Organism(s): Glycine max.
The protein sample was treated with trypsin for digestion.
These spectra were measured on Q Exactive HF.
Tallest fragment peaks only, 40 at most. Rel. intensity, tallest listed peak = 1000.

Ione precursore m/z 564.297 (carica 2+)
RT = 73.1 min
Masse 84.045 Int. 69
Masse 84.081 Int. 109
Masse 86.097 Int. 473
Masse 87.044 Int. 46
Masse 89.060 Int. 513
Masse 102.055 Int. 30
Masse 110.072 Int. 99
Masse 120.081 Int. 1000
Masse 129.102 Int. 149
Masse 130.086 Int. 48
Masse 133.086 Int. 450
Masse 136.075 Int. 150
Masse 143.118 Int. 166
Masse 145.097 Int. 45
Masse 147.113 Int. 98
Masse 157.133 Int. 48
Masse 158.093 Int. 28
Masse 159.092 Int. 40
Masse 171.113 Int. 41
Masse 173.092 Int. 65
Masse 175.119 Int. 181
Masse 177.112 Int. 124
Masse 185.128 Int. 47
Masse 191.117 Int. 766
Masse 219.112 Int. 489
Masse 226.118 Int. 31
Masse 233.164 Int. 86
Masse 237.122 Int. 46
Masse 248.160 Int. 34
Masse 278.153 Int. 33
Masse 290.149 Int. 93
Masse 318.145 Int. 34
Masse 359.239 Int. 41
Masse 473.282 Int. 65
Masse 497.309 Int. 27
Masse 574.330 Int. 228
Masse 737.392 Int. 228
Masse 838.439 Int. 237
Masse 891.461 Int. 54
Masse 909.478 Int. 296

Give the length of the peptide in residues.
10 residues in total.

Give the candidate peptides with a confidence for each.
AFATYTNAIR
Match confidence: confident

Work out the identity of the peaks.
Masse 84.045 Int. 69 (n/a)
Masse 84.081 Int. 109 (n/a)
Masse 86.097 Int. 473 (Imm-L/I)
Masse 87.044 Int. 46 (n/a)
Masse 89.060 Int. 513 (n/a)
Masse 102.055 Int. 30 (n/a)
Masse 110.072 Int. 99 (n/a)
Masse 120.081 Int. 1000 (Imm-F)
Masse 129.102 Int. 149 (n/a)
Masse 130.086 Int. 48 (n/a)
Masse 133.086 Int. 450 (n/a)
Masse 136.075 Int. 150 (Imm-Y)
Masse 143.118 Int. 166 (n/a)
Masse 145.097 Int. 45 (internal AT-CO)
Masse 147.113 Int. 98 (n/a)
Masse 157.133 Int. 48 (internal AI-CO)
Masse 158.093 Int. 28 (y1-NH3)
Masse 159.092 Int. 40 (n/a)
Masse 171.113 Int. 41 (n/a)
Masse 173.092 Int. 65 (internal AT)
Masse 175.119 Int. 181 (y1)
Masse 177.112 Int. 124 (n/a)
Masse 185.128 Int. 47 (internal AI)
Masse 191.117 Int. 766 (a2)
Masse 219.112 Int. 489 (b2)
Masse 226.118 Int. 31 (n/a)
Masse 233.164 Int. 86 (n/a)
Masse 237.122 Int. 46 (n/a)
Masse 248.160 Int. 34 (n/a)
Masse 278.153 Int. 33 (n/a)
Masse 290.149 Int. 93 (b3)
Masse 318.145 Int. 34 (n/a)
Masse 359.239 Int. 41 (y3)
Masse 473.282 Int. 65 (y4)
Masse 497.309 Int. 27 (n/a)
Masse 574.330 Int. 228 (y5)
Masse 737.392 Int. 228 (y6)
Masse 838.439 Int. 237 (y7)
Masse 891.461 Int. 54 (y8-H2O)
Masse 909.478 Int. 296 (y8)